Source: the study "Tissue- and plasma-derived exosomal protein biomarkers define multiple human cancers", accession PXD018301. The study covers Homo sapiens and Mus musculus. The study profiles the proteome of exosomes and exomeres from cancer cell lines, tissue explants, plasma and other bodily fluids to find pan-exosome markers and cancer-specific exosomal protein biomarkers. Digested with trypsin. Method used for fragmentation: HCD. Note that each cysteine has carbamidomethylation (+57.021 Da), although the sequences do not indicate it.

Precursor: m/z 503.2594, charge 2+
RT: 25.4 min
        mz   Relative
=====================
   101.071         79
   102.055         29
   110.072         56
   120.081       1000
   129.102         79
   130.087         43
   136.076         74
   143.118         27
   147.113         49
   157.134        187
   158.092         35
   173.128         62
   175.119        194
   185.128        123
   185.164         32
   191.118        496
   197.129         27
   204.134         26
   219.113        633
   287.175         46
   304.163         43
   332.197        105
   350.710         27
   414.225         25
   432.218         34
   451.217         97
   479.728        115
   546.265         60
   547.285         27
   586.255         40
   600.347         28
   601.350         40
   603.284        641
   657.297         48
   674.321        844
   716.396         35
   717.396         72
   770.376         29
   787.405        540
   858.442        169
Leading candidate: FALAGNQER (confidence 99%)
PTMs: none
Formula: C43H68N14O14
Monoisotopic mass: 1004.5039 Da
Mass error: +0.3 ppm
Cleavages seen: 8 of 8
From protein: Alpha-2-macroglobulin (A2M, Q7SIH1)
Residues: 1191-1199
Species: Bos taurus
Cleavage: one end was not made by the enzyme
Stretches of unproven order: none
Ions assigned: 101.07 (Q immonium); 102.06 (E immonium); 120.08 (F immonium); 157.13 (int AL-CO); 158.09 (y1-NH3); 175.12 (y1); 185.13 (int AL); 191.12 (a2); 219.11 (b2); 304.16 (y2); 332.20 (b3); 432.22 (y3); 546.27 (y4); 586.26 (y5-NH3); 603.28 (y5); 657.30 (y6-NH3); 674.32 (y6); 770.38 (y7-NH3); 787.41 (y7); 858.44 (y8)